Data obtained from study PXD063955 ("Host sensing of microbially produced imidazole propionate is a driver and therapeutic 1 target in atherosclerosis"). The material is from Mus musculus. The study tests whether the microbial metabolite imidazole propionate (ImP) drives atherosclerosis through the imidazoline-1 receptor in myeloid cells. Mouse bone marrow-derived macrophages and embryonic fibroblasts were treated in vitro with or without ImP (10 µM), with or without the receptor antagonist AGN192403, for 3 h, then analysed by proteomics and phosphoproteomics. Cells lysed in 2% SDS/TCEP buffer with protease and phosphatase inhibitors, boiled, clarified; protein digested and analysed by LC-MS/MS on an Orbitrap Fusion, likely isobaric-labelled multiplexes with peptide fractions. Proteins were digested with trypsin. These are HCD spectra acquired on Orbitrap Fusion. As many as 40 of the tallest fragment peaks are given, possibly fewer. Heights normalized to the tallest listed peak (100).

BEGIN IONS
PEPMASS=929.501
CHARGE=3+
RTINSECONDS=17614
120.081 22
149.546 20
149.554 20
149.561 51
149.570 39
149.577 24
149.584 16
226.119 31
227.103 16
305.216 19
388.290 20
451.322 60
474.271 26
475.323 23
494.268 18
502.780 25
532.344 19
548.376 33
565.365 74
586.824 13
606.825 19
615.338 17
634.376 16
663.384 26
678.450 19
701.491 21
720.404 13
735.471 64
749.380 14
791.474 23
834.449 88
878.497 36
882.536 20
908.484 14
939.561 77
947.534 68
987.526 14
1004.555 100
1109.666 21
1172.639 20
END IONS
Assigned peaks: {"y1 +K[TMTpro]": 451.322, "y2 +N": 565.365, "y3 +I": 678.450, "y4 +G": 735.471, "y5 +F": 882.536, "y6 +G": 939.561, "y8 +GI": 1109.666, "b2 +[TMTpro]-GI": 475.323, "b3 +G": 532.344, "b4 +M": 663.384, "b5 +G": 720.404, "b6 +N": 834.449, "b7 +L": 947.534, "b8 +G": 1004.555, "b10 +PA": 1172.639, "b8-NH3": 987.526, "GPA internal": 226.119, "imm. F": 120.081, "tag ion": 305.216}
Sequence: [TMTpro]-GIGMGNLGPAGMGMEGIGFGINK[TMTpro]
Estimated probability: 90%
PTMs: a TMTpro tag on the N-terminus and a TMTpro tag on K23
Formula: C109[13C]14H202N28[15N]4O34S3
Monoisotopic mass: 2785.4574 Da
Share of listed intensity explained: 62%
Protein: Heterogeneous nuclear ribonucleoprotein M (Hnrnpm, Q9D0E1)
Protein positions: 322-344
Residues the ladder does not order: G1-I2, P9-A10, G11-E15, G16-I17